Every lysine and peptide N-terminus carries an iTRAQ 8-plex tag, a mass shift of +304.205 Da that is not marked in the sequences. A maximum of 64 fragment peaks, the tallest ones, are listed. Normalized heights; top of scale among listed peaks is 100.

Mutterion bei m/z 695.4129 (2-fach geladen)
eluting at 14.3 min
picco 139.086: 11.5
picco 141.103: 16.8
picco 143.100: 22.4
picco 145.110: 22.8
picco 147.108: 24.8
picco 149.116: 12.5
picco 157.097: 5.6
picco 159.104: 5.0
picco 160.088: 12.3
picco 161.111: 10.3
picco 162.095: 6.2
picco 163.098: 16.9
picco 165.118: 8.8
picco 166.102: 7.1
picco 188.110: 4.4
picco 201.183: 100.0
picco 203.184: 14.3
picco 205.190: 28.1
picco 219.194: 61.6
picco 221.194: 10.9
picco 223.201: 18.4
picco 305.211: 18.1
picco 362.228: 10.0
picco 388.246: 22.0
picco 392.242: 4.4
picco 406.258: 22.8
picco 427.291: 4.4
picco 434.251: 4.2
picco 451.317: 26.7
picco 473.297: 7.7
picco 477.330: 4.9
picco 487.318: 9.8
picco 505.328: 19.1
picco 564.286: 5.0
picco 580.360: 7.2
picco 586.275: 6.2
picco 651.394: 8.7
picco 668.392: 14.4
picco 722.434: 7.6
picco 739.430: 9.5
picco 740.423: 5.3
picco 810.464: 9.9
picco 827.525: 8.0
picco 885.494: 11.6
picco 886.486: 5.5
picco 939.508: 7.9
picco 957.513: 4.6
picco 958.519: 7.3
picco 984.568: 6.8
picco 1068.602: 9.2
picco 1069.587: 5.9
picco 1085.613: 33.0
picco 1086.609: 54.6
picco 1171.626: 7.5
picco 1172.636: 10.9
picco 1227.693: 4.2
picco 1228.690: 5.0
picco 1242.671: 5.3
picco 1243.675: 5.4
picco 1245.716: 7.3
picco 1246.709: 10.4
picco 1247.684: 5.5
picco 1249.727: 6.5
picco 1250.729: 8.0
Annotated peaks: tag ion (305.211) | b(1) (406.258) | y(5)-H2O++ (434.251) | y(1) (451.317) | a(2) (477.330) | b(2)-H2O (487.318) | b(2) (505.328) | y(2) (580.360) | y(3) (651.394) | b(3) (668.392) | y(4) (722.434) | b(4) (739.430) | b(5) (810.464) | y(5) (885.494) | b(6) (939.508) | y(6) (984.568)
Match: TVYAAEK
Estimated probability: 99%
Calculated mass: 1388.8125 Da; Precursor error: -0.9 ppm; Cleavages seen: 6 of 6; Protein: Cysteine and glycine-rich protein 1 (A0A3Q1HP55); Residues: 124-130; Neutral mass: 1388.811 Da; Residues whose order the peaks leave open: none

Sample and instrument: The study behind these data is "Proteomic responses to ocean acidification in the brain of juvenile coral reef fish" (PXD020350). Sample origin: Acanthochromis polyacanthus. Conditions of this sample: material: whole brain; time: juvenile, 5 weeks old; extract: protein, tryptic peptides, SCX fractionated; mixed channels: control and elevated CO2 (short-term, long-term, inter-generational) for sensitive and tolerant parental phenotypes. The digest was prepared with trypsin. The experiment used Q Exactive HF as its mass spectrometer.